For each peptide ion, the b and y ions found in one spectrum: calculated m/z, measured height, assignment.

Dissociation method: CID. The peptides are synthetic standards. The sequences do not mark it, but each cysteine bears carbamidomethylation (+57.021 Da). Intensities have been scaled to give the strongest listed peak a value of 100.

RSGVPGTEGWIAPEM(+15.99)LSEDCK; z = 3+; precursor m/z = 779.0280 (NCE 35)
301.162 <1> b3
307.143 <8> y2
376.168 <1> y6(2+)
392.701 <1> b8(2+)
400.230 <17> b4
421.212 <1> b9(2+)
422.170 <10> y3
449.686 <2> y7(2+)
497.283 <2> b5
514.251 <44> b10(2+)
551.213 <10> y4
554.305 <2> b6
562.734 <74> y9(2+)
570.793 <99> b11(2+)
598.252 <53> y10(2+)
606.312 <80> b12(2+)
638.245 <13> y5
655.352 <17> b7
719.360 <3> b14(2+)
747.834 <14> y12(2+)
751.329 <23> y6
784.395 <2> b8
792.877 <2> b15(2+)
840.866 <5> y14(2+)
841.416 <8> b9
849.419 <18> b16(2+)
891.390 <13> y15(2+)
892.935 <19> b17(2+)
898.365 <7> y7
957.457 <30> b18(2+)
968.427 <20> y17(2+)
1014.970 <7> b19(2+)
1017.961 <2> y18(2+)
1027.496 <25> b10
1046.472 <2> y19(2+)
1089.988 <1> y20(2+)
1094.985 <25> b20(2+)
1124.460 <100> y9
1140.580 <27> b11
1195.497 <68> y10
1211.617 <26> b12
1308.670 <4> b13

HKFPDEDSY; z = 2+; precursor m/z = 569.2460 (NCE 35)
182.081 <17> y1
266.161 <11> b2
269.113 <14> y2
313.158 <5> b5(2+)
377.680 <12> b6(2+)
384.140 <2> y3
413.230 <13> b3
435.193 <44> b7(2+)
478.709 <100> b8(2+)
500.717 <4> y8(2+)
510.282 <4> b4
513.183 <7> y4
625.309 <13> b5
628.210 <2> y5
725.262 <13> y6
754.352 <16> b6
869.379 <19> b7
872.331 <25> y7
956.411 <13> b8
1000.426 <10> y8

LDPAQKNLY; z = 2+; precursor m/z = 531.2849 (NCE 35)
182.081 <5> y1
229.118 <4> b2
295.165 <1> y2
326.171 <1> b3
384.206 <1> b7(2+)
397.208 <1> b4
409.208 <2> y3
417.229 <100> y7(2+)
440.748 <13> b8(2+)
474.743 <2> y8(2+)
653.362 <1> b6
665.362 <2> y5
736.399 <1> y6
767.405 <3> b7
833.452 <12> y7
880.489 <8> b8

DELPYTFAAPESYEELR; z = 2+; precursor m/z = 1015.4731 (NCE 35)
358.161 <1> b3
417.246 <2> y3
455.214 <1> b4
546.288 <3> y4
618.277 <2> b5
709.352 <3> y5
719.325 <6> b6
788.370 <2> y13(2+)
796.384 <11> y6
836.896 <100> y14(2+)
866.393 <13> b7
893.438 <19> y15(2+)
925.426 <2> y7
937.430 <21> b8
1022.479 <74> y8
1093.516 <54> y9
1164.553 <40> y10
1234.563 <1> b11
1311.622 <22> y11
1412.669 <11> y12
1484.658 <1> b13
1575.733 <1> y13
1613.701 <1> b14
1672.785 <8> y14
1855.827 <2> b16

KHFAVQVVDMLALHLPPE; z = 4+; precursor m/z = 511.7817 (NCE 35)
148.060 <3> y1
195.117 <2> b5(3+)
242.637 <3> b4(2+)
245.113 <17> y2
292.171 <1> b5(2+)
296.658 <2> y5(2+)
342.166 <16> y3
353.200 <4> y6(2+)
356.200 <5> b6(2+)
385.871 <3> b10(3+)
388.719 <8> y7(2+)
405.735 <8> b7(2+)
413.230 <4> b3
423.566 <6> b11(3+)
445.261 <7> y8(2+)
447.245 <12> b12(3+)
455.250 <18> y4
484.267 <17> b4
484.939 <6> b13(3+)
530.626 <64> b14(3+)
568.294 <78> y10(2+)
578.303 <36> b10(2+)
583.335 <4> b5
592.309 <4> y5
600.671 <29> b16(3+)
617.829 <4> y11(2+)
633.022 <15> b17(3+)
634.845 <24> b11(2+)
639.341 <5> y17(3+)
667.363 <4> y12(2+)
670.363 <6> b12(2+)
705.393 <8> y6
711.394 <8> b6
726.905 <2> b13(2+)
731.392 <3> y13(2+)
776.430 <12> y7
780.926 <2> y14(2+)
795.435 <43> b14(2+)
810.462 <1> b7
851.977 <100> b15(2+)
909.531 <2> b8

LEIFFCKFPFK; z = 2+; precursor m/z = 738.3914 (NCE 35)
243.134 <22> b2
294.181 <4> y2
356.218 <11> b3
391.234 <29> y3
487.252 <7> y7(2+)
503.286 <5> b4
538.302 <37> y4
560.786 <23> y8(2+)
591.804 <2> b9(2+)
617.328 <100> y9(2+)
650.355 <4> b5
665.339 <1> b10(2+)
666.397 <10> y5
681.849 <9> y10(2+)
810.385 <7> b6
826.428 <34> y6
938.480 <9> b7
973.496 <50> y7
1085.549 <34> b8
1120.565 <43> y8
1182.602 <3> b9
1233.649 <15> y9
1329.670 <9> b10